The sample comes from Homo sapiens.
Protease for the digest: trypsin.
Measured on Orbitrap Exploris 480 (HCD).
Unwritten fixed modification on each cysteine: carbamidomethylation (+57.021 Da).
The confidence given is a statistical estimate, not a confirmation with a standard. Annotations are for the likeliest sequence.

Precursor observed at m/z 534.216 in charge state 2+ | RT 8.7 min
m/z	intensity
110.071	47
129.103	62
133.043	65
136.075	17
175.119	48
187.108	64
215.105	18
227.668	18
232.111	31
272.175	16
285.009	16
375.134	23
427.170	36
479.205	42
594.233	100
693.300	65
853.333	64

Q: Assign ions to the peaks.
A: [(175.119, "y(1) +R"), (479.205, "y(4) +GSC"), (594.233, "y(5) +D"), (693.300, "y(6) +V"), (853.333, "y(7) +C"), (427.170, "y(7)++"), (215.105, "b(2) +DV"), (375.134, "b(3) +C"), (187.108, "a(2)"), (133.043, "imm(C(cam))")]

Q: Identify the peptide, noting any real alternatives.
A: DVCVDGSCR - 0.99

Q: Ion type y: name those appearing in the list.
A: y1, y4, y5, y6 and y7.

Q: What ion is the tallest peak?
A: m/z 594.233 corresponds to y(5), i.e. the last 5 residues (DGSCR), charge 1+.

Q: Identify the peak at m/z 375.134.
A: m/z 375.134, ion b(3), the first 3 residues (DVC), charge 1+.

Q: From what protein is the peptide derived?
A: Papilin (PAPLN, O95428), residues 147 to 155.